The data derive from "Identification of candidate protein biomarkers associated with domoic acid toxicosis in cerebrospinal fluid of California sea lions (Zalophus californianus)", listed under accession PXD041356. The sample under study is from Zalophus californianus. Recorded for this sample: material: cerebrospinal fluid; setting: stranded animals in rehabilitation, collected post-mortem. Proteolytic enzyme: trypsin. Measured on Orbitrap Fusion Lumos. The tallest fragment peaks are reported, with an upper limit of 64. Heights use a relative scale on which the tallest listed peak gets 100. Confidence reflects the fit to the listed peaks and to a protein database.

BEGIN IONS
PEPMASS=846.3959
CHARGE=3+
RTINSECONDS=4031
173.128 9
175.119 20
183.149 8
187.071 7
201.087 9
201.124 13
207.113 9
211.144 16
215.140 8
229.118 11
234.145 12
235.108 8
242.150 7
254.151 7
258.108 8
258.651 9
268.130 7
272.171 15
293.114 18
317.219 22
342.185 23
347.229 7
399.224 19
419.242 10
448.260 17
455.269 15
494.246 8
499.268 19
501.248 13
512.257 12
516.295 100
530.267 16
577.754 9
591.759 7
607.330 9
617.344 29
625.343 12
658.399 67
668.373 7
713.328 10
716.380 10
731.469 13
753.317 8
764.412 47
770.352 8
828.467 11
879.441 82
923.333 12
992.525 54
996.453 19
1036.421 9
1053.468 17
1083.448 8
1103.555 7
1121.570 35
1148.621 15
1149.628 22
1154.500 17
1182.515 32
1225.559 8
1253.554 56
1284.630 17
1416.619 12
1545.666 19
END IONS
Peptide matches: {"VTYHPDGPEGEAYEIDFTPPFR": "99%"}
Elemental formula: C117H161N27O37; Calculated monoisotopic mass: 2536.1547 Da; Error: +4.4 ppm; Share of listed intensity explained: 64%; Taxon: Zalophus californianus
Peak annotations:
* 173.13 = a(2)
* 175.12 = y(1)
* 187.07 = internal EG
* 201.09 = internal EA
* 201.12 = b(2)
* 207.11 = internal AY-CO
* 229.12 = internal ID
* 235.11 = internal AY
* 258.11 = internal GEA
* 258.65 = y(4)^2+
* 293.11 = internal YE
* 342.19 = internal PPF
* 419.24 = y(3)
* 499.27 = y(4)-NH3
* 501.25 = b(4)
* 516.30 = y(4)
* 591.76 = b(11)^2+
* 617.34 = y(5)
* 713.33 = b(6)
* 764.41 = y(6)
* 770.35 = b(7)
* 879.44 = y(7)
* 992.53 = y(8)
* 996.45 = b(9)
* 1053.47 = b(10)
* 1103.56 = y(9)-H2O
* 1121.57 = y(9)
* 1182.52 = b(11)
* 1225.56 = a(12)
* 1253.55 = b(12)
* 1284.63 = y(10)
* 1416.62 = b(13)
* 1545.67 = b(14)